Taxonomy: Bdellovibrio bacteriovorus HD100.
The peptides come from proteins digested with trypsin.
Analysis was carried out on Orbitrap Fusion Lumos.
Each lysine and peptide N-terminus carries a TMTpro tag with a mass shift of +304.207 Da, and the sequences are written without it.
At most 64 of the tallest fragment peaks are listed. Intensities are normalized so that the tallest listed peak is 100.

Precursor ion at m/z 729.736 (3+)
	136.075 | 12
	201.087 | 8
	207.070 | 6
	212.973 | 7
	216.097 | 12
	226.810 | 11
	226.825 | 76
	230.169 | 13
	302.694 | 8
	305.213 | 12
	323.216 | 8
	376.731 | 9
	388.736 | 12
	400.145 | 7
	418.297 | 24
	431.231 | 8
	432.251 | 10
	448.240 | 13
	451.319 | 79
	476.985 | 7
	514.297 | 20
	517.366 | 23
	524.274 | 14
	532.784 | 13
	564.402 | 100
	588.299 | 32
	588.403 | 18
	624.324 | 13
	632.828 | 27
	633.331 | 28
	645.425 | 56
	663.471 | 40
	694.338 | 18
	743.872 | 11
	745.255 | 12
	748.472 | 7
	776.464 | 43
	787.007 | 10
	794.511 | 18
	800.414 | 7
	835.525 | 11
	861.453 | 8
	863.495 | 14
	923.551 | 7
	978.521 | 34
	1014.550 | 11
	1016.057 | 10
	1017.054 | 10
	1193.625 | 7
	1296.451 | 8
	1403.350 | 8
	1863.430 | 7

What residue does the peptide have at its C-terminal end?
Lysine, i.e. K.

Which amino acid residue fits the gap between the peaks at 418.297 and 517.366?
The spacing comes out at 99.069. That corresponds to valine (V), residue mass 99.068.

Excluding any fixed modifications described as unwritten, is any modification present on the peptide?
No modifications to list.

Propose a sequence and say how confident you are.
{"IVAGMSDSQAEMVLK": 0.99}

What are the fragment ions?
[(451.32, "y1"), (564.40, "y2"), (663.47, "y3"), (794.51, "y4"), (923.55, "y5"), (418.30, "b1"), (517.37, "b2"), (588.40, "b3"), (645.43, "b4"), (776.46, "b5"), (863.50, "b6"), (978.52, "b7"), (748.47, "a5"), (201.09, "internal-AE"), (216.10, "internal-SQ"), (305.21, "intact tag")]